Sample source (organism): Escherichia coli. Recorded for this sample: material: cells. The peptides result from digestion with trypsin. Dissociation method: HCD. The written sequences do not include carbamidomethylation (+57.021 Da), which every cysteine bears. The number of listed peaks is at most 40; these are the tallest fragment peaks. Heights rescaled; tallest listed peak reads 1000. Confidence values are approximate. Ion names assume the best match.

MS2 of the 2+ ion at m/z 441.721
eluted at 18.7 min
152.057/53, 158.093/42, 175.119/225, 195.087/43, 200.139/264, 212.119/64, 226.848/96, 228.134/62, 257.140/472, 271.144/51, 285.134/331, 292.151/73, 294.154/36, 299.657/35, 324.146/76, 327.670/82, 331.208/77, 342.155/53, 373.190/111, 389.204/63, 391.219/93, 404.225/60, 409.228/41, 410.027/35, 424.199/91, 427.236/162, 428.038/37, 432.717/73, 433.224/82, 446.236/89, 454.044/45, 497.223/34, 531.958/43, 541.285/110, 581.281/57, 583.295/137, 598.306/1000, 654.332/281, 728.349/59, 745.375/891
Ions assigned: 175.12 -> y1 +R, 404.23 -> y3 +QT, 541.29 -> y4 +H, 271.14 -> y4(2+), 598.31 -> y5 +G, 299.66 -> y5(2+), 745.38 -> y6 +F, 373.19 -> y6(2+), 285.13 -> b2 +HF, 342.16 -> b3 +G, 158.09 -> y1-NH3, 581.28 -> y5-NH3, 728.35 -> y6-NH3, 324.15 -> b3-H2O, 257.14 -> a2, 432.72 -> precursor-H2O(2+), 195.09 -> internal GH
Best match: HFGHQTR (confidence 0.98)
Modifications: none; Chemical formula: C38H55N15O10; Calculated mass: 881.4256 Da; Intensity explained: 64%; Bond coverage: 5 of 6; From protein: Small ribosomal subunit protein uS2 (rpsB, P0A7V2); Residues: 15-21; Organism: Escherichia coli; Cleavage: one end was not made by the enzyme